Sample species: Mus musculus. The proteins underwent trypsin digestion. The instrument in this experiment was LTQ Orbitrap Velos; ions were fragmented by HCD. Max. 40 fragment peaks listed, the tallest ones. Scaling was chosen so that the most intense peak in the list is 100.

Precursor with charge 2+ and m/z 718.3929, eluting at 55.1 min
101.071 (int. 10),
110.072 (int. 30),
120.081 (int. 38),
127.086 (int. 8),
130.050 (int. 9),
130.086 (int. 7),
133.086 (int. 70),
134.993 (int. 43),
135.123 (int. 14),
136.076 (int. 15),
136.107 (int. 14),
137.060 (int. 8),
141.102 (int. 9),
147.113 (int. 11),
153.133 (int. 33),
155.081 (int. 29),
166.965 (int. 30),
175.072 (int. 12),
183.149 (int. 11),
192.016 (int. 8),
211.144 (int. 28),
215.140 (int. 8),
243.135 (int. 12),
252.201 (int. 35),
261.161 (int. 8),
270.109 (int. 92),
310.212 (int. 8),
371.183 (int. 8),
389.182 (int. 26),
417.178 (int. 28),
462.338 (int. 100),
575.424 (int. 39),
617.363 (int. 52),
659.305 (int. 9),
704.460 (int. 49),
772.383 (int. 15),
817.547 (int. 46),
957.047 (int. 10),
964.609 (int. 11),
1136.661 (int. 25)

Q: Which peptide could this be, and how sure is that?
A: DSPGDFLELPIVK[Label:13C(6)], 0.99

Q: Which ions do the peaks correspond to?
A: 120.08: imm(F), 127.09: internal-PG-CO, 135.12: y1-H2O, 136.11: y1-NH3, 153.13: y1, 155.08: internal-PG, 175.07: a2, 183.15: internal-LP-CO, 211.14: internal-LP, 215.14: internal-LE-CO, 243.14: internal-LE, 252.20: y2, 261.16: internal-FL, 270.11: internal-PGD, 310.21: internal-PIV, 417.18: internal-PGDF, 462.34: y4, 575.42: y5, 617.36: y11++, 659.31: internal-PGDFLE, 704.46: y6, 817.55: y7, 964.61: y8, 1136.66: y10

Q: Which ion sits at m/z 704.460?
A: The peak at m/z 704.460 is y6: the last 6 residues (ELPIVK), charge 1+.

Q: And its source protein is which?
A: Nuclear pore complex protein Nup98-Nup96 (Nup98, Q6PFD9), residues 1254 to 1266.